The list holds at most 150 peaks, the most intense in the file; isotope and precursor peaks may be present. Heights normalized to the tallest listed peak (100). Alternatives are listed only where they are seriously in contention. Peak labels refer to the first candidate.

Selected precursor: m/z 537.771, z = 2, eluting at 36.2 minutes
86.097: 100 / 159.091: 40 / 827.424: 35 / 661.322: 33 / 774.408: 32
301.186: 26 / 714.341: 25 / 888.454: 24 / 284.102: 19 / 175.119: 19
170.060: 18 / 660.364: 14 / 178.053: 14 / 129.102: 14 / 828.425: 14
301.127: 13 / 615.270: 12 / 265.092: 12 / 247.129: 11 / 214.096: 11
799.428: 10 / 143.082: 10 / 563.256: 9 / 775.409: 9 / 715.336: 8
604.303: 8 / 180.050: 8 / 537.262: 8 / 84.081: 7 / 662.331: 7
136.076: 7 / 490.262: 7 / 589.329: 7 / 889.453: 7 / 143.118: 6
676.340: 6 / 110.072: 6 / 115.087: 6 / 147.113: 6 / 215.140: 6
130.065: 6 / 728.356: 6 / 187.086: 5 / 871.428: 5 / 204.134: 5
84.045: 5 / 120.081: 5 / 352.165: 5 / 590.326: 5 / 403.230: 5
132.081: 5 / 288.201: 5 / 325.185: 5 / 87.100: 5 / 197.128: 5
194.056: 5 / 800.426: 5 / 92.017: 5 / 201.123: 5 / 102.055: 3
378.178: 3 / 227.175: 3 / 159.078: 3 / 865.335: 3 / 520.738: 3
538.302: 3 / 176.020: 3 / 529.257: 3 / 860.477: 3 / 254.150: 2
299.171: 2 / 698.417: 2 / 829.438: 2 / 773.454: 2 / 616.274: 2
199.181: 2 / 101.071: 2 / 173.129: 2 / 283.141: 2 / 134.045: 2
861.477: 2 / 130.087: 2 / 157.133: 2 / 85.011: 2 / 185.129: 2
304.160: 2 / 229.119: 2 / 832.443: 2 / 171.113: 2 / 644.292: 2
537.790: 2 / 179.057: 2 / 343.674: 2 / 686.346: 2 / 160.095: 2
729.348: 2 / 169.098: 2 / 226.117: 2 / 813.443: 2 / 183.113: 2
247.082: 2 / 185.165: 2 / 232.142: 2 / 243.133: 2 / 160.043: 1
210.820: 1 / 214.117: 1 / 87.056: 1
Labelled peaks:
y1 175.119
y2 304.160
y3 403.230
y4 490.262
y5 604.303
y6 661.322
y7 774.408
y8 888.454
b2 301.127
y6-NH3 644.292
y8-NH3 871.428
b2-NH3 284.102
precursor-NH3^2+ 529.257
internal LG-CO 143.118
internal LG 171.113
internal VE-CO 201.123
internal VE 229.119
immonium E-H2O 84.045
immonium L/I 86.097
immonium N 87.056
immonium E 102.055
immonium W 159.091
immonium L/I M+1 87.100
immonium W M+1 160.095
y6 M+1 662.331
y7 M+1 775.409
y8 M+1 889.453
Rank 1: WNLGNSVER
ID confidence: near certain, 99%
Could also be: nothing close
Mods: none
Molecular formula: C46H71N15O15
Share of listed intensity explained: 44%
Bonds covered: 8 of 8
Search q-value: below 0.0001
Organism: Amycolatopsis mediterranei
Neutral mass: 1073.527 Da
Residues whose order the peaks leave open: none
Probable co-eluting peptide: AAASLAAEITR (2+), giving b2 143.082, b3 214.117, y5 589.329, y6 660.364, y7 773.454, y8 860.477

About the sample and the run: The biological material was derived from Amycolatopsis mediterranei S699. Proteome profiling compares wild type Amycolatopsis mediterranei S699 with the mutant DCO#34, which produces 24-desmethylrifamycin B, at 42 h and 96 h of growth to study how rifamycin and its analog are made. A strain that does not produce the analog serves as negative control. Sample conditions: material: cells. Enzyme: trypsin. Note that the instrument was Q Exactive.